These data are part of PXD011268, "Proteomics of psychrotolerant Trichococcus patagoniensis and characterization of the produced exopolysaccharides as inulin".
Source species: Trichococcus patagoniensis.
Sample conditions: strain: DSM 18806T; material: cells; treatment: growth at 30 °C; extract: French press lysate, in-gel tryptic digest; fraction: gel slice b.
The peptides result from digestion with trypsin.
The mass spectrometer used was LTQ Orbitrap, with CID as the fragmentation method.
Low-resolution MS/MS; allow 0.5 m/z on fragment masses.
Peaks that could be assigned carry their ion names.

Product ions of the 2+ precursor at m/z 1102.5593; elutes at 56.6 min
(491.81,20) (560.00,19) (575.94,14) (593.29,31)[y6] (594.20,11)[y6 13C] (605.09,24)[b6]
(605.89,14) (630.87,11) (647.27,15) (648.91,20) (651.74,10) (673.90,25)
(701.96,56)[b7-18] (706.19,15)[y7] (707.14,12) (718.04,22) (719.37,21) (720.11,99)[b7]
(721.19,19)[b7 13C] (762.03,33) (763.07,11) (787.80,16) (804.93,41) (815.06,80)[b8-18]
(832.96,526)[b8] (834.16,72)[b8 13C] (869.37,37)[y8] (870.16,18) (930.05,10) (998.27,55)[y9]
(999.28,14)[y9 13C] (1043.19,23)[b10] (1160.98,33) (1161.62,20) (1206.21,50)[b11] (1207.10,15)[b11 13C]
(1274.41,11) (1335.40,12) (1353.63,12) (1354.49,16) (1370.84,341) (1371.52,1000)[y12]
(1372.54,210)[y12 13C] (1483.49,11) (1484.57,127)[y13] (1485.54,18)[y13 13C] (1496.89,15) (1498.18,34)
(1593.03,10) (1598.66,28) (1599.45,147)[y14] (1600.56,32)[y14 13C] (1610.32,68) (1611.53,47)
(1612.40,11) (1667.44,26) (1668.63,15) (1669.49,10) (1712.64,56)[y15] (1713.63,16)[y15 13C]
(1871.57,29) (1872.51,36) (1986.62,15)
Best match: AAADYLDIPLYQ[+0.9840]YLGGFNAK (prob. 60%) or AAADYLDIPLYQYLGGFN[+0.9840]AK (prob. 35%)
Protein's organism: Trichococcus patagoniensis; Precursor neutral mass: 2203.104 Da